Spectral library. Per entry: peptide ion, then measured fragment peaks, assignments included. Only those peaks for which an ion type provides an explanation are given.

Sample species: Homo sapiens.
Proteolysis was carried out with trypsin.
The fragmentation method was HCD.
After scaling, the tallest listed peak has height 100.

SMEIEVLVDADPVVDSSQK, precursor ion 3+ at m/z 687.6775
101.072	19	imm Q
102.056	14	imm E
129.103	34	y(1)-H2O+
130.087	15	y(1)-NH3+
147.114	29	y(1)+
191.085	43	a(2)+
219.080	38	b(2)+
302.098	22	internal DAD
342.202	14	internal IEV
348.123	45	b(3)+
401.168	16	internal VDAD
430.231	76	y(8)++
449.236	27	y(4)+
461.208	14	b(4)+
471.248	11	internal EIEV
514.250	11	y(10)-H2O++
564.262	37	y(5)+
590.250	21	b(5)+
663.331	61	y(6)+
689.314	29	b(6)+
762.409	22	y(7)+
802.405	13	b(7)+
859.453	100	y(8)+
974.482	21	y(9)+
1045.513	15	y(10)+
1160.538	22	y(11)+
Confidence in the match: 99%